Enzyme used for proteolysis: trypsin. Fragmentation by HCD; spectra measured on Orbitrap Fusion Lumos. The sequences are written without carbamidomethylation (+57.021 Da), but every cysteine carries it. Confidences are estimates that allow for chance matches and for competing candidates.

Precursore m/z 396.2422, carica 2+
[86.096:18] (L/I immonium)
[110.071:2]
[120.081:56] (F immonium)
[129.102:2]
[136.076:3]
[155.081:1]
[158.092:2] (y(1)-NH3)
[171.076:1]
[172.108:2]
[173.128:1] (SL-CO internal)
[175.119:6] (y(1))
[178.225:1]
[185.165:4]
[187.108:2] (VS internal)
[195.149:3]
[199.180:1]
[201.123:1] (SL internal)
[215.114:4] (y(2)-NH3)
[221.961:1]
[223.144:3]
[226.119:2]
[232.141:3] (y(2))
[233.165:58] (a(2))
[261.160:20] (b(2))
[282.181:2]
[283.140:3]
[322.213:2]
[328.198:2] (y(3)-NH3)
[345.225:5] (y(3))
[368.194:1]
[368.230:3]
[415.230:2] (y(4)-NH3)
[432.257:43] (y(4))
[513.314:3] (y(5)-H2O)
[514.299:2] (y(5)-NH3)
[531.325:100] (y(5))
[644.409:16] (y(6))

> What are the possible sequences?
FLVSLGR
Assignment confidence: 0.99
Not ruled out: none

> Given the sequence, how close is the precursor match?
The mass error is -0.3 ppm, as the calculated m/z is 396.2423.